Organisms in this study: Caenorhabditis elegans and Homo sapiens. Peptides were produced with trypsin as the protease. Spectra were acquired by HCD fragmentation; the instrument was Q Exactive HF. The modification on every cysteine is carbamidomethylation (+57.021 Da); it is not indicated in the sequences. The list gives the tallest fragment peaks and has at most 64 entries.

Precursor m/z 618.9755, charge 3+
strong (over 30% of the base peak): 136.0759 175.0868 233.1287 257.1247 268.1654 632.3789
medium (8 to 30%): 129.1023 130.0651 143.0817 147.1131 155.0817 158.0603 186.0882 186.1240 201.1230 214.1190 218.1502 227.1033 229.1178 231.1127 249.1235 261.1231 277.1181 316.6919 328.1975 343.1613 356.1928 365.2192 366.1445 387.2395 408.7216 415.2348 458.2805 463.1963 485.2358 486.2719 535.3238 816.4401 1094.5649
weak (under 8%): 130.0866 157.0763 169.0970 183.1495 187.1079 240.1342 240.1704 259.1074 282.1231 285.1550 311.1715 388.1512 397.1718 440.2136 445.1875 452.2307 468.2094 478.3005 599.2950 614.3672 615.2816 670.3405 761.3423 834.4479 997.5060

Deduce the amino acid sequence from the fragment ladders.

The precursor, m/z 618.9755 with charge state 3+, has neutral mass 1853.905 Da.

The y series is read from the C-terminus and starts from water plus a proton (19.018):
y1 147.1131: +128.0953 = K
y2 218.1502: +71.0371 = A
y3 365.2192: +147.0690 = F
y4 478.3005: +113.0813 = L/I
y5 535.3238: +57.0233 = G
y6 632.3789: +97.0551 = P
y ion 834.4479: +202.0690 = a mass that would fit A + M, or D + S
y ion 997.5060: +163.0581 = Y
y ion 1094.5649: +97.0589 = P
Last y ion to whole peptide (MH+): 760.35 = an unread stretch

b series, read from the N-terminus, beginning at a proton (1.007):
b2 143.0817: +142.0744 = a gap consistent with A + A
b3 257.1247: +114.0430 = N
b4 356.1928: +99.0681 = V
b5 485.2358: +129.0430 = E
b7 761.3423: +276.1065 = a mass that would fit E + F

Partial sequence: [142.0744]NVE[276.1065]PY[202.0690]PGLFAK. I and L are not distinguished.

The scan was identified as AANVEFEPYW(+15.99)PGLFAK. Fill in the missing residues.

AA accounts for the 142.0744 gap (calc. 142.074).
FE accounts for the 276.1065 gap (calc. 276.111).
W(+15.99) accounts for the 202.0690 gap (calc. 202.074).
The peptide's calculated mass is 1853.899 Da.

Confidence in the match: fairly high, 90%
Fragment annotation:
y1-H2O: 129.10
y1-NH3: 130.09
immonium Y: 136.08
b2: 143.08
y1: 147.11
internal PG: 155.08
internal AN: 186.09
internal NV-CO: 186.12
y2-NH3: 201.12
internal NV: 214.12
y2: 218.15
internal EP: 227.10
internal VE: 229.12
internal PY-CO: 233.13
internal EF-CO: 249.12
b3: 257.12
internal EF-H2O: 259.11
internal PY: 261.12
y5++: 268.17
internal EF: 277.12
internal ANV: 285.16
y6++: 316.69
a4: 328.20
internal NVE: 343.16
b4: 356.19
y3: 365.22
internal YW(+15.99): 366.14
internal PGLF: 415.23
internal PYW(+15.99): 463.20
b5-NH3: 468.21
y4: 478.30
b5: 485.24
internal PGLFA: 486.27
y5: 535.32
b6-NH3: 615.28
y6: 632.38
b7: 761.34
y7: 834.45
y8: 997.51
y9: 1094.56